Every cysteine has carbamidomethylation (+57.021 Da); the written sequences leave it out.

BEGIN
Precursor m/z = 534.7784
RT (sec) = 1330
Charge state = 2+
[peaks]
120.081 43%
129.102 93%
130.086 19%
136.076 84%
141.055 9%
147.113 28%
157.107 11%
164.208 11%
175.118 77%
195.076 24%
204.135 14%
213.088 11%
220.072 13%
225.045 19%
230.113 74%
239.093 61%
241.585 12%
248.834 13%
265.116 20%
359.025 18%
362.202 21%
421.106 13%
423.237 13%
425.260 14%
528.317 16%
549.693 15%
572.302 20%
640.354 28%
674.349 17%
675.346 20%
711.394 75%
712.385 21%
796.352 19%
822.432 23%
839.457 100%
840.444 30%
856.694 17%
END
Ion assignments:
ion	m/z
y7	839.457
y1	175.118
y6	711.394
b2	230.113
y5	640.354
y7-NH3	822.432
y3	425.260
b2-NH3	213.088
y1-H2O	157.107
Top hit: TQQASQHIR [high, 99%]
PTMs: none | Chemical formula: C43H73N17O15 | Theoretical neutral mass: 1067.5472 Da | Precursor error: -4.6 ppm

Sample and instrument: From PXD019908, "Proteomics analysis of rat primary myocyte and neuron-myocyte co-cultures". Taxon: Rattus norvegicus. The peptides result from digestion with trypsin. These spectra were measured on Q Exactive.